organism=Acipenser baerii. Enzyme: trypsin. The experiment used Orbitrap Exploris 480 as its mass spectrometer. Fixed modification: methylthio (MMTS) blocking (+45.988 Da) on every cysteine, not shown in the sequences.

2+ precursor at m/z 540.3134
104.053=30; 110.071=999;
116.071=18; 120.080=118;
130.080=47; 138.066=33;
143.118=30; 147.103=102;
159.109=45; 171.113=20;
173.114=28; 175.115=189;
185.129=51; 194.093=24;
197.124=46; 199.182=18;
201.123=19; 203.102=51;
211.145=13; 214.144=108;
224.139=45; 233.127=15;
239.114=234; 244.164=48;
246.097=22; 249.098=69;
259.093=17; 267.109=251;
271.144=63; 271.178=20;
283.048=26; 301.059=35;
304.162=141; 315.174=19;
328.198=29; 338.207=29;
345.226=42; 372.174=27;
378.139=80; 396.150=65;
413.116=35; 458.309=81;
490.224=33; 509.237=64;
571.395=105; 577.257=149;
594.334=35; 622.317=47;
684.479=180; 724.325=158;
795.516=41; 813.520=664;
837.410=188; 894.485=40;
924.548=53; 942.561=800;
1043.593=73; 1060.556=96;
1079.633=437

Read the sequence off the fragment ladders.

The precursor's neutral mass is 1078.612 Da, given m/z 540.3134 and charge 2+.

Here is the y series, read from the C-terminus and starting from water plus a proton (19.018):
y1 175.115: +156.097 = R
y3 345.226: +170.111 = a mass that would fit A + V, or G + L/I
y4 458.309: +113.083 = L/I
y5 571.395: +113.086 = L/I
y6 684.479: +113.084 = L/I
y7 813.520: +129.041 = E
y8 942.561: +129.041 = E
Last y ion to MH+: 137.06 = H

With a proton (1.007) as the starting point, the b ladder from the N-terminus reads:
b2 267.109: +266.102 = a mass that would fit E + H
b3 396.150: +129.041 = E
b4 509.237: +113.087 = L/I
b5 622.317: +113.080 = L/I

The steps fix HEELLL<170.111>R, where a mass stands for residues that they leave open. Read L as L or I.

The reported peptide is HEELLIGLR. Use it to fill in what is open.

- GL: calculated 170.106, observed 170.111
Its calculated mass is 1078.613 Da, and the precursor gives 1078.612.

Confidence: 99%
Explained peaks: 175.115 = y1; 345.226 = y3; 458.309 = y4; 571.395 = y5; 684.479 = y6; 813.520 = y7; 942.561 = y8; 267.109 = b2; 396.150 = b3; 509.237 = b4; 622.317 = b5; 271.178 = y2-NH3; 328.198 = y3-NH3; 795.516 = y7-H2O; 924.548 = y8-H2O; 249.098 = b2-H2O; 378.139 = b3-H2O; 239.114 = a2; 143.118 = internal IG-CO; 171.113 = internal IG; 259.093 = internal EE; 372.174 = internal EEL; 110.071 = imm(H)
Apparently also in the isolation window: QLLFSADER (2+), giving 304.162 = y2; 490.224 = y4; 577.257 = y5; 724.325 = y6; 837.410 = y7